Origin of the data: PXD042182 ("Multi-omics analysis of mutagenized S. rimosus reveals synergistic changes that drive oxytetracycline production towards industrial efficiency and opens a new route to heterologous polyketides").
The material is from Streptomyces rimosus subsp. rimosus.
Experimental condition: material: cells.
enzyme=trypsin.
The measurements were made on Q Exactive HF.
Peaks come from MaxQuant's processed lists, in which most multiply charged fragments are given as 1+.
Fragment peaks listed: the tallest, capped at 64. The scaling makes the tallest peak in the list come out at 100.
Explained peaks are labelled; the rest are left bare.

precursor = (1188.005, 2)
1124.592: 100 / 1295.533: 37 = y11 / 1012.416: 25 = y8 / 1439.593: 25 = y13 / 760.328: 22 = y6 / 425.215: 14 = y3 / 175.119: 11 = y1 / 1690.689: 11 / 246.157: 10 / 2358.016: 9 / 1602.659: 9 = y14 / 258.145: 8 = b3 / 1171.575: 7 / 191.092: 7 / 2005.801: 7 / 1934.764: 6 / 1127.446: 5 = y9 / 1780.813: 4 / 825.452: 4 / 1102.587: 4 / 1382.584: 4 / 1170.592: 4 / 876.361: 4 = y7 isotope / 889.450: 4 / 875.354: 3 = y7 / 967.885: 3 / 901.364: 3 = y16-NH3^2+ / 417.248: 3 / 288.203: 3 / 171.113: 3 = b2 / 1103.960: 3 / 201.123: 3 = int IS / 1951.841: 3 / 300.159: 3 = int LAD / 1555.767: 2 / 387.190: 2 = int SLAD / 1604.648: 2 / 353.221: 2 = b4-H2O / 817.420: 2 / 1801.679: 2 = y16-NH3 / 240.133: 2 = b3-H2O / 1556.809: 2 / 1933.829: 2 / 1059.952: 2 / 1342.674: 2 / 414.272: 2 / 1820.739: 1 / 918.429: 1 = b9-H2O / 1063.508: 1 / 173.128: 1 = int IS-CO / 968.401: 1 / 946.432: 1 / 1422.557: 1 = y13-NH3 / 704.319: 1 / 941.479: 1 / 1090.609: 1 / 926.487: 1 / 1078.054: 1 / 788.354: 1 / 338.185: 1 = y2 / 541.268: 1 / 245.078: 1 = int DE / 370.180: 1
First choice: GISLADESYGSPADHDGYDSYR (prob. 0.99)
PTMs: none | Chemical formula: C101H143N27O40 | Explained intensity: 46% | Backbone bonds with an ion: 12 of 21 | From protein: histidine kinase (SRIMR7_05660, A0ABY3YUM0) | Taxon: Streptomyces rimosus | Order taken from the database: G1-I2, L4-S8, G10-S11, P12-A13, G17-D19